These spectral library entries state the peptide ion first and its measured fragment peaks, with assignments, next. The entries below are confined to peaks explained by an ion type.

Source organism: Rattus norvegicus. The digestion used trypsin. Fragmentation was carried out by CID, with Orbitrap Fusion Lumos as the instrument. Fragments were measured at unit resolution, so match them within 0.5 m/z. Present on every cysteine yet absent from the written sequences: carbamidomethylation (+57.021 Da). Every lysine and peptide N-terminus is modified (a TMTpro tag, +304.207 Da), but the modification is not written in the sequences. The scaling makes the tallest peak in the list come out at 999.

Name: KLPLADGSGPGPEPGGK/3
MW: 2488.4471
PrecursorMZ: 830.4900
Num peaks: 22
426.1 80 b2++
451.4 115 y1
522.0 331 y8++
550.4 134 y9++
624.0 746 b6++
644.4 118 y4-H2O
662.4 999 y4
663.4 162 y4 M+1
696.0 197 b8++
715.6 84 y13++ or b9-H2O++
724.6 331 b9++
773.2 146 b10++
792.6 202 b11-H2O++
801.4 300 b11++
850.6 133 b2
888.6 202 y6
914.7 618 b13++
1042.6 128 y8
1099.7 110 y9
1243.7 236 y11
1244.7 82 y11 M+1
1447.9 138 b9
ID confidence: 99%

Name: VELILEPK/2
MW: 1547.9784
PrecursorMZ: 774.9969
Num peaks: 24
404.3 120 b1
451.3 212 y1
452.3 68 y1 M+1
533.4 108 b2
548.4 999 y2
549.4 195 y2 M+1
646.5 240 b3
647.4 41 b3 M+1
659.4 137 y3-H2O
677.4 137 y3
759.5 402 b4
760.5 77 b4 M+1
766.2 145 p-H2O++
790.5 170 y4
791.5 34 y4 M+1
872.6 256 b5
873.6 68 b5 M+1
903.6 113 y5
1001.6 665 b6
1002.6 175 b6 M+1
1016.7 70 y6
1127.8 56 y7-H2O
1145.8 87 y7
1146.8 38 y7 M+1
ID confidence: 99%

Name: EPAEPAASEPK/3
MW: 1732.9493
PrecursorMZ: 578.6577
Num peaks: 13
274.9 97 y2++
414.8 84 b5++
450.4 265 b6++
485.7 271 b7++
502.3 32 y7++
520.5 101 b8-H2O++
548.4 999 y2
549.4 236 y2 M+1
594.0 112 b9++
731.4 376 b4
732.4 99 b4 M+1
764.5 39 y4
1186.6 43 b9
ID confidence: 99%